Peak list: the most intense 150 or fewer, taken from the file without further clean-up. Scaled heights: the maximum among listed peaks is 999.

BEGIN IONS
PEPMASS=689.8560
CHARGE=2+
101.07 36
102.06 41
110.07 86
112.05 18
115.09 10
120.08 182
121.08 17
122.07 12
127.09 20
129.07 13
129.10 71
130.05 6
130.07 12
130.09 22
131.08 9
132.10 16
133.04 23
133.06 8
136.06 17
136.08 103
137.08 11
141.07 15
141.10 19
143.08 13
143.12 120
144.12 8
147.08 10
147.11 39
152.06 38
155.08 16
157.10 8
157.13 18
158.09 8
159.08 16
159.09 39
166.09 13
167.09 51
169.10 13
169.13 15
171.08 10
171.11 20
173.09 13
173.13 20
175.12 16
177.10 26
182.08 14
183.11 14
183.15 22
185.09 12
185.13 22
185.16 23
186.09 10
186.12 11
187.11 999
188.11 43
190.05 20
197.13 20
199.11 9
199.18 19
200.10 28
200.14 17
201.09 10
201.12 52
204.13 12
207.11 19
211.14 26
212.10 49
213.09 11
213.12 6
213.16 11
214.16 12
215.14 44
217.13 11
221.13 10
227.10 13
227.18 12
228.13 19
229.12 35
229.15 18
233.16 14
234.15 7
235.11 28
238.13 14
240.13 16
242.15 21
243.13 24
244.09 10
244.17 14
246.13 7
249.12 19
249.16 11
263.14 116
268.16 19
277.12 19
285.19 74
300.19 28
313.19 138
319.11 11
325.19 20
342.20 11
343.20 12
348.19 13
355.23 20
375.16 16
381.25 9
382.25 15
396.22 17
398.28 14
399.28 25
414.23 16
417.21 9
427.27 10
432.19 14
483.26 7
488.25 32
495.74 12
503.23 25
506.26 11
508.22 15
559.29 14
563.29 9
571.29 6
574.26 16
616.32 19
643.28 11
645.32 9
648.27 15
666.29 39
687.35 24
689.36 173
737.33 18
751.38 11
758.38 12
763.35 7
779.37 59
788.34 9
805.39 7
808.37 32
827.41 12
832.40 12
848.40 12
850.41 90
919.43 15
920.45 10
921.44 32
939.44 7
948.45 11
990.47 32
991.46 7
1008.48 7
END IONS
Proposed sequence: YAIC[+57.0215]SALAASALPA (high)
Mods: carbamidomethylation on C4
Molecular formula: C61H99N15O19S
Share of listed intensity explained: 35%
Bond coverage: 10 of 13
Source protein: Large ribosomal subunit protein uL4 (Rpl4, Q9D8E6)
Taxon: Mus musculus
Order not shown by the fragments: Y1-A2, S5-A6, P13-A14
Peaks accounted for:
m/z 133.04: Imm-C(cam)
m/z 136.08: Imm-Y
m/z 137.08: Imm-Y M+1
m/z 169.10: y2-H2O
m/z 187.11: y2
m/z 188.11: y2 M+1
m/z 207.11: a2
m/z 235.11: b2
m/z 300.19: y3
m/z 319.11: internal-C[+57.0215]SA
m/z 343.20: internal-SALA
m/z 348.19: b3
m/z 432.19: internal-AIC[+57.0215]S
m/z 508.22: b4
m/z 648.27: b6-H2O
m/z 666.29: b6
m/z 751.38: a7
m/z 779.37: b7
m/z 832.40: b8-H2O
m/z 850.41: b8
m/z 921.44: b9
m/z 990.47: b10-H2O
m/z 1008.48: b10

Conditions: The biological source of the sample is Mus musculus. Recorded for this sample: strain: NOD; material: pancreatic islets. Proteolysis: trypsin. Which instrument? timsTOF. Note that fragments of known charge are reported as if singly charged.